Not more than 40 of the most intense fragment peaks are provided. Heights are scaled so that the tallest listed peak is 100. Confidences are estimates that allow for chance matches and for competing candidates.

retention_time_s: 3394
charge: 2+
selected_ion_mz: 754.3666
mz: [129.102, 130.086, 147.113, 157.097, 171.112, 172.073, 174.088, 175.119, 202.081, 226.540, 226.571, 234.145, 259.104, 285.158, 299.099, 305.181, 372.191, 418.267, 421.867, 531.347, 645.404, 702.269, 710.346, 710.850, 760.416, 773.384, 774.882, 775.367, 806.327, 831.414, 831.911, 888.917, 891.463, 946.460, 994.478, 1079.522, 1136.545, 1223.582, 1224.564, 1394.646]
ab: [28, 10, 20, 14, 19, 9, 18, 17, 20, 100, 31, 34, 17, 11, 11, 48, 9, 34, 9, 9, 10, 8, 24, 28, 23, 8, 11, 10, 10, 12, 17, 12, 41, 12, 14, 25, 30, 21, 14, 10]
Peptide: IGNSGGMMDNIIASK
Assignment confidence: 99%
Close rivals: none close
Modifications: none; Molecular formula: C61H106N18O22S2; Intensity explained: 55%; Precursor neutral mass: 1506.719 Da; Order not shown by the fragments: G6-M7
Fragment assignments: y3 at 305.18; y8 at 891.46; y2 at 234.15; y4 at 418.27; y11 at 1136.55; y1-H2O at 129.10; y10 at 1079.52; y7 at 760.42; y12 at 1223.58; NS internal at 202.08; y1 at 147.11; b2 at 171.11; NS-CO internal at 174.09; GNS internal at 259.10; b3 at 285.16; y14 at 1394.65; y6 at 645.40; y1-NH3 at 130.09; GN internal at 172.07; y5 at 531.35; b4 at 372.19

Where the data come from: Source organism: Fomitopsis pinicola. The protease used was trypsin. Which instrument? Orbitrap Exploris 480.